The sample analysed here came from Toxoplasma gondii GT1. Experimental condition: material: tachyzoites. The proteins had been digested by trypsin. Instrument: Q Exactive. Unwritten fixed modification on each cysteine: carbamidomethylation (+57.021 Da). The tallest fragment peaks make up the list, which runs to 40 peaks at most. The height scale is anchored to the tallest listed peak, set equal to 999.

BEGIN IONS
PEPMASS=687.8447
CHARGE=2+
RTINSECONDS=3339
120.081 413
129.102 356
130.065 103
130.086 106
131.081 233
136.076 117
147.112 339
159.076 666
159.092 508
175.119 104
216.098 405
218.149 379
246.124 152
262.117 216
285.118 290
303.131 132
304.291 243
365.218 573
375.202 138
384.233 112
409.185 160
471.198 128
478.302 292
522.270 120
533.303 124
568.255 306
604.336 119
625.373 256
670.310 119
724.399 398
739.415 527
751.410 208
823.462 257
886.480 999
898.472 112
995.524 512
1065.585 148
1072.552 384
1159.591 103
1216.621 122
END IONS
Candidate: TGGSWFNFLFAK
Conf.: very high, 99%
Modifications: none; Formula: C68H91N15O16; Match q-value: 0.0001; Protein: Uncharacterized protein (TGGT1_240980, S7URE9); Protein positions: 72-83; Taxon: Toxoplasma gondii; Residues the ladder does not order: T1-G2
Annotated peaks:
147.112,y1
218.149,y2
365.218,y3
478.302,y4
625.373,y5
739.415,y6
886.480,y7
1072.552,y8
1159.591,y9
1216.621,y10
159.076,b2
216.098,b3
303.131,b4
129.102,y1-H2O
130.086,y1-NH3
285.118,b4-H2O
471.198,b5-H2O
131.081,a2
262.117,internal-FN
375.202,internal-NFL
409.185,internal-FNF
522.270,internal-FNFL
120.081,imm F
159.092,imm W